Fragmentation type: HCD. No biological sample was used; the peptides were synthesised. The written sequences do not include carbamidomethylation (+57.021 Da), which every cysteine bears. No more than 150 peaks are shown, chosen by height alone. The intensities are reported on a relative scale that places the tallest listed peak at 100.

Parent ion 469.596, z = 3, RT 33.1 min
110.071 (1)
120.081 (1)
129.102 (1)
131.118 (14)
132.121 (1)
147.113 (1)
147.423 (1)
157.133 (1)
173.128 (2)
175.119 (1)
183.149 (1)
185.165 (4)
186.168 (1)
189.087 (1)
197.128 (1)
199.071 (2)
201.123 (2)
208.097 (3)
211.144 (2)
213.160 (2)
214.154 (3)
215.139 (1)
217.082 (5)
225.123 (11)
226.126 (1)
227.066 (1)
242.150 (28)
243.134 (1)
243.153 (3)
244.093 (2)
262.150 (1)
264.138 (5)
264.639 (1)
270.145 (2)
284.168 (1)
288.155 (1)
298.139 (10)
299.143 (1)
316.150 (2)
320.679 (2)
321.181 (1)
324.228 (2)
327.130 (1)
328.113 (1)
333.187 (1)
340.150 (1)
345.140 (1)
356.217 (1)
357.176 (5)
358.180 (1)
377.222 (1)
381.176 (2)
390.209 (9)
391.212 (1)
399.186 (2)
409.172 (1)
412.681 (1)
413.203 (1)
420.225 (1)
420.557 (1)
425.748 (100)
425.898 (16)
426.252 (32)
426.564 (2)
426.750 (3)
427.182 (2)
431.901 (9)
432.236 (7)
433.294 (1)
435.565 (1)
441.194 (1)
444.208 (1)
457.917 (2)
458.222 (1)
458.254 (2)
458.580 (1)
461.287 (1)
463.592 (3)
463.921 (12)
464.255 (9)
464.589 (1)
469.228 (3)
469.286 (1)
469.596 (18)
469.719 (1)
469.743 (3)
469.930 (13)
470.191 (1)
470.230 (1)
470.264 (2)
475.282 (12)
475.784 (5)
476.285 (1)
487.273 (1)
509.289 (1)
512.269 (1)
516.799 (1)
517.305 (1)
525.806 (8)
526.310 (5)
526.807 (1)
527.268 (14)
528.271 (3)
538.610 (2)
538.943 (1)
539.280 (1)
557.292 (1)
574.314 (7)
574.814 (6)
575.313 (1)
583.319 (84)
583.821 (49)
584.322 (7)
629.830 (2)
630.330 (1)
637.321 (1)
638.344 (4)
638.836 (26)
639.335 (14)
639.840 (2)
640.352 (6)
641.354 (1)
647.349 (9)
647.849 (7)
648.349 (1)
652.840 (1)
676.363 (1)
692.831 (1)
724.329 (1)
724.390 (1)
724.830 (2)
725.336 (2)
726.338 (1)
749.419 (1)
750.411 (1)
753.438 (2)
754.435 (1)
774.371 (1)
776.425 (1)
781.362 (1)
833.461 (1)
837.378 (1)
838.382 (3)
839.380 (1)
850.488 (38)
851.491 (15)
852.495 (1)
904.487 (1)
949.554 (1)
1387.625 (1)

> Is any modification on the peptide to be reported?
The answer is no.

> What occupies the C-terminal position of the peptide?
R = arginine.

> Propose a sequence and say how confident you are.
1. LQDTVPLLHGASR, 99%

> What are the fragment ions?
110.071 (imm. H); 173.128 (int. TV-CO); 175.119 (y1); 183.149 (int. PL-CO); 189.087 (int. DT-CO); 197.128 (int. VP); 199.071 (int. DT-H2O); 201.123 (int. TV); 211.144 (int. PL); 214.154 (a2); 217.082 (int. DT); 225.123 (b2-NH3); 226.126 (b2-NH3 isotope); 242.150 (b2); 243.153 (b2 isotope); 244.093 (int. QD); 262.150 (y2); 264.138 (y5++); 264.639 (y5++ isotope); 298.139 (int. DTV-H2O); 299.143 (int. DTV-H2O isotope); 316.150 (int. DTV); 320.679 (y6++); 321.181 (y6++ isotope); 324.228 (int. PLL); 327.130 (int. QDT-H2O); 333.187 (y3); 340.150 (b3-NH3); 345.140 (int. QDT); 357.176 (b3); 358.180 (b3 isotope); 377.222 (y7++); 390.209 (y4); 391.212 (y4 isotope); 413.203 (int. DTVP); 425.748 (y8++); 426.252 (y8++ isotope); 426.750 (y8++ 2nd isotope); 431.901 (y12+++); 432.236 (y12+++ isotope); 441.194 (b4-NH3); 444.208 (int. QDTV); 458.222 (b4); 461.287 (int. PLLH); 463.592 (precursor-H2O+++); 463.921 (precursor-NH3+++); 464.255 (precursor-NH3+++ isotope); 464.589 (precursor-NH3+++ 2nd isotope); 469.596 (precursor+++); 469.930 (precursor+++ isotope); 470.264 (precursor+++ 2nd isotope); 475.282 (y9++); 475.784 (y9++ isotope); 476.285 (y9++ 2nd isotope); 509.289 (b9++); 516.799 (y10-H2O++); 517.305 (y10-H2O++ isotope); 525.806 (y10++); 526.310 (y10++ isotope); 526.807 (y10++ 2nd isotope); 527.268 (y5); 528.271 (y5 isotope); 557.292 (b5); 574.314 (y11-H2O++); 574.814 (y11-H2O++ isotope); 575.313 (y11-H2O++ 2nd isotope); 583.319 (y11++); 583.821 (y11++ isotope); 584.322 (y11++ 2nd isotope); 637.321 (b6-NH3); 638.344 (y12-H2O++); 638.836 (y12-NH3++); 639.335 (y12-NH3++ isotope); 639.840 (y12-NH3++ 2nd isotope); 640.352 (y6); 641.354 (y6 isotope); 647.349 (y12++); 647.849 (y12++ isotope); 648.349 (y12++ 2nd isotope); 749.419 (b7-H2O); 753.438 (y7); 754.435 (y7 isotope); 833.461 (y8-NH3); 850.488 (y8); 851.491 (y8 isotope); 852.495 (y8 2nd isotope); 949.554 (y9)